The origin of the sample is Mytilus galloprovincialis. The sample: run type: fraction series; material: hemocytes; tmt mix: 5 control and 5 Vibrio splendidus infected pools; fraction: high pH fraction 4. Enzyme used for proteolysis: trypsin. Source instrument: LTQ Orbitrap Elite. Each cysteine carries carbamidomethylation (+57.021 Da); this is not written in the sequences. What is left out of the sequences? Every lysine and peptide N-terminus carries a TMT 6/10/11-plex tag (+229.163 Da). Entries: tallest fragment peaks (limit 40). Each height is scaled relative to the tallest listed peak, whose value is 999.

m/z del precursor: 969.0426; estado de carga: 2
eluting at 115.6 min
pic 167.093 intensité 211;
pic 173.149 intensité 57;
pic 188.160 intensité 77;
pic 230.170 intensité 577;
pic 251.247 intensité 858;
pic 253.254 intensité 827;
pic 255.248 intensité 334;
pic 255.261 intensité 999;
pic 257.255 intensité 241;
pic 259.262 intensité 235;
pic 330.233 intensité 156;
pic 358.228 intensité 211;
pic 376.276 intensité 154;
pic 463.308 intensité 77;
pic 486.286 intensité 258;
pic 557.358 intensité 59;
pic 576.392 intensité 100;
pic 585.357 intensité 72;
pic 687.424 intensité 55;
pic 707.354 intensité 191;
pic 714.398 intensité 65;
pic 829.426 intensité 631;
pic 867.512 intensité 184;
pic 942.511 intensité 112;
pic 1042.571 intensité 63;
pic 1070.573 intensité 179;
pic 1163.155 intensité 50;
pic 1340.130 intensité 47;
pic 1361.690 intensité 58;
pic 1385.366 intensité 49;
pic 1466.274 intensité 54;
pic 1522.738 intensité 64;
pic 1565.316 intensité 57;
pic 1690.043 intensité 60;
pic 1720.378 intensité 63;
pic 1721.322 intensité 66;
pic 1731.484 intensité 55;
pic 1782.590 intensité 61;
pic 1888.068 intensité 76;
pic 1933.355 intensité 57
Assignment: QQVEDLQYQLSK
Match confidence: near certain
Modifications: only the fixed ones | Calculated monoisotopic mass: 1936.0671 Da | Precursor error: +1.8 ppm | Bond coverage: 10 of 11 | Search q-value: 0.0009 | Protein match: Myosin heavy chain (MGAL_10B062845, A0A8B6EPW8) | Location: 601-612 | Organism: Mytilus galloprovincialis | Observed mass: 1936.071 Da | Order not fixed by the main ion series: Y8-Q9
Annotation:
* 230.170 = whole tag
* 330.233 = a1
* 358.228 = b1
* 376.276 = y1
* 463.308 = y2
* 486.286 = b2
* 557.358 = a3
* 576.392 = y3
* 585.357 = b3
* 687.424 = y4-NH3
* 714.398 = b4
* 829.426 = b5
* 867.512 = y5
* 942.511 = b6
* 1042.571 = a7
* 1070.573 = b7
* 1361.690 = b9